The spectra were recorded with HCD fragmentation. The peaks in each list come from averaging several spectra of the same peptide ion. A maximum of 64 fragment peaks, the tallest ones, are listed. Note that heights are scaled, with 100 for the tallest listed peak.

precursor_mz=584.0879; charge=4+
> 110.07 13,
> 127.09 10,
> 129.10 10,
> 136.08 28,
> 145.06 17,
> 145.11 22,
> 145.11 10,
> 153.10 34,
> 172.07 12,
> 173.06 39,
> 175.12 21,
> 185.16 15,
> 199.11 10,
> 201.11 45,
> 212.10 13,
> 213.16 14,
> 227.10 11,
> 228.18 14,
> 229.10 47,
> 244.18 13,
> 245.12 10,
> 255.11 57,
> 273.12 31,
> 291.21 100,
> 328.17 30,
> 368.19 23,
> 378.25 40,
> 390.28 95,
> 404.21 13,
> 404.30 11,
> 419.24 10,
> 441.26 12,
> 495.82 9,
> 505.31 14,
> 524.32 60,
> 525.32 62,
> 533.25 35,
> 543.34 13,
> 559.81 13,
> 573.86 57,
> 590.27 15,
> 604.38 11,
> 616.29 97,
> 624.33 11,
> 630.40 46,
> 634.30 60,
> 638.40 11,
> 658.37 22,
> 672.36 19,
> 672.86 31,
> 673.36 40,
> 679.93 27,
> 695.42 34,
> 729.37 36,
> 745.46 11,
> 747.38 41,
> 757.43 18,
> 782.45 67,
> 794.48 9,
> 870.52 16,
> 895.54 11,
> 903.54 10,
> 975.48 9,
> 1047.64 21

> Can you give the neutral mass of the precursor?
Multiplying (m/z − 1.00728) by 4 gives a neutral mass of 2332.322 Da.

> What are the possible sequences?
  [+144.1021]-VC[+57.0215]ETIPMVLVGNK[+144.1021]VDVK[+144.1021] (99%)

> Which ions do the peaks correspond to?
whole tag = 145.11 | internal-GN = 172.07 | internal-VL-CO = 185.16 | internal-PM-CO = 201.11 | internal-VL = 213.16 | internal-PM = 229.10 | b1+ = 244.18 | y1+ = 291.21 | internal-PMV = 328.17 | y2+ = 390.28 | b2+ = 404.21 | internal-IPMV = 441.26 | y6++ = 495.82 | y3+ = 505.31 | y7++ = 524.32 | b3+ = 533.25 | internal-VGNK[+144.1021] = 543.34 | y8++ = 573.86 | y4+ = 604.38 | b4-H2O+ = 616.29 | y9++ = 630.40 | b4+ = 634.30 | y10++ = 679.93 | b5-H2O+ = 729.37 | y11++ = 745.46 | b5+ = 747.38 | b7+ = 975.48 | y7+ = 1047.64

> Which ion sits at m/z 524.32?
m/z 524.32: y7++, the last 7 residues (GNKVDVK), charge 2+.

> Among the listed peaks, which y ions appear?
y1, y2, y3, y4, y6, y7, y8, y9, y10 and y11.

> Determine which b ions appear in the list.
b1, b2, b3, b4, b5 and b7.